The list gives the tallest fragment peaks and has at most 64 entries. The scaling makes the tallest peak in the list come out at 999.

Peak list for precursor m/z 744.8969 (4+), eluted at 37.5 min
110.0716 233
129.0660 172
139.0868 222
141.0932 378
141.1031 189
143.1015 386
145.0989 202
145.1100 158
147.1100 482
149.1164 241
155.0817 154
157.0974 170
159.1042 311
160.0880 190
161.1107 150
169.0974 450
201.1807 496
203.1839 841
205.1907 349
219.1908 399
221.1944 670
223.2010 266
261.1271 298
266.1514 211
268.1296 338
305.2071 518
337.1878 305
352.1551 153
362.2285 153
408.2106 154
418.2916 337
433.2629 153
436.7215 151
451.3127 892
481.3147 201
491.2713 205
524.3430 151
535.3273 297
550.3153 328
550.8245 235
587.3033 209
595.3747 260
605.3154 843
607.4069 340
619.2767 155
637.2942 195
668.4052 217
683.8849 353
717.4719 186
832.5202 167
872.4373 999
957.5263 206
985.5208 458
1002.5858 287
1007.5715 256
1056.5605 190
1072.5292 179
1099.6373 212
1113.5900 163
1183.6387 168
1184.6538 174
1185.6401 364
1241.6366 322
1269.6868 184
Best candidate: [iTRAQ8plex]-GEGGPP[Oxidation]GIAGQPGGTGPP[Oxidation]GPP[Oxidation]GPQGVK[iTRAQ8plex]
P(correct): 55%
Not ruled out: [iTRAQ8plex]-GEGGPP[Oxidation]GIAGQP[Oxidation]GGTGPPGPP[Oxidation]GPQGVK[iTRAQ8plex] - 10%
Observed mass: 2975.558 Da
Fragment matches, assuming the first: y1 (451.3127), y3 (607.4069), y5 (832.5202), y7 (1002.5858), y8 (1099.6373), y8++ (550.3153), y10 (1269.6868), y11++ (683.8849), b1 (362.2285), b2 (491.2713), b4 (605.3154), b7 (872.4373), b8 (985.5208), b9 (1056.5605), b10 (1113.5900), b11 (1241.6366), b4-H2O (587.3033), a8 (957.5263), internal-GPP[Oxidation] (268.1296)

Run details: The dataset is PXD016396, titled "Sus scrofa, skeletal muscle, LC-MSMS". The sample comes from Sus scrofa domesticus. Sample details: run type: fraction series; strain: Duroc x Landrace x Large White crossbred; material: longissimus dorsi skeletal muscle; multiplexed diets: control (1.31% lysine), lysine deficiency (0.83% lysine), lysine rescue, pooled reference; fraction: 12. Digestion of the proteins employed trypsin. Spectra were acquired by HCD fragmentation; the instrument was Orbitrap Fusion.